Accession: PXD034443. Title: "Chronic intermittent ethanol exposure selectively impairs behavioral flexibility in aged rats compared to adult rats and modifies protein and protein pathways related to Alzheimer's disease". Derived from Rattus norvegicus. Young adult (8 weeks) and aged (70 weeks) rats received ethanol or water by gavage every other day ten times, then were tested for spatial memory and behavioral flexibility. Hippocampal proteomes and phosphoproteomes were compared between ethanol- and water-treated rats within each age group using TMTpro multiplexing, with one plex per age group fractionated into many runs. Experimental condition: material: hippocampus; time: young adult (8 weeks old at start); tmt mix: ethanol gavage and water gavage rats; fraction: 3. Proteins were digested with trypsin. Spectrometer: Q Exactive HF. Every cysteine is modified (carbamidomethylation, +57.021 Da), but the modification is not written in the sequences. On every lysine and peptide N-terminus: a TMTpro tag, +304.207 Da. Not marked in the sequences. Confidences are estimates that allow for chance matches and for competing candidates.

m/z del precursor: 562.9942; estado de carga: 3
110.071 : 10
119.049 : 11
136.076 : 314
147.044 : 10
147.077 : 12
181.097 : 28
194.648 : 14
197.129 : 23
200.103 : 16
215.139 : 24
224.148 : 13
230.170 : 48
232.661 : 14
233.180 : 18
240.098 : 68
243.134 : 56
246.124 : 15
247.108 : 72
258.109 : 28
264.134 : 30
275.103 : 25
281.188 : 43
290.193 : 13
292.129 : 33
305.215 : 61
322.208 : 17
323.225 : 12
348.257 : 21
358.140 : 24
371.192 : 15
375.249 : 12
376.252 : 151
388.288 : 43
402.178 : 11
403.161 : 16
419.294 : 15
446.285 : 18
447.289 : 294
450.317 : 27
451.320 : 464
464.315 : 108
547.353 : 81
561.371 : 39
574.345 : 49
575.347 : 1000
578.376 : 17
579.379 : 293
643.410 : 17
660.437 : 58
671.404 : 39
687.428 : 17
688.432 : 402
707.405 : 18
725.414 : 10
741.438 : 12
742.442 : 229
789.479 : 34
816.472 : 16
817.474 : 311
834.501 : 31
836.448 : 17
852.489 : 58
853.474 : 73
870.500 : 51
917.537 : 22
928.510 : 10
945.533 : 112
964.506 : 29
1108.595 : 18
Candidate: AAQLEQYQK (confident, 99%)
Modifications: only the fixed ones
Intensity explained: 84%
Backbone bonds with an ion: 8 of 8
Observed mass: 1685.961 Da
Termini: one end was not made by the enzyme
Explained peaks:
  136.076 immonium Y
  200.103 AQ internal
  215.139 LE-CO internal
  240.098 EQ-H2O internal
  243.134 LE internal
  258.109 EQ internal
  264.134 QY-CO internal
  290.193 y2^2
  292.129 QY internal
  305.215 cleaved tag
  348.257 a1
  371.192 QLE internal
  376.252 b1
  419.294 a2
  447.289 b2
  451.320 y1
  547.353 a3
  561.371 y2-H2O
  575.347 b3
  579.379 y2
  660.437 a4
  671.404 b4-NH3
  688.432 b4
  725.414 y3-NH3
  742.442 y3
  789.479 a5
  817.474 b5
  852.489 y4-H2O
  853.474 y4-NH3
  870.500 y4
  917.537 a6
  928.510 b6-NH3
  945.533 b6
  1108.595 b7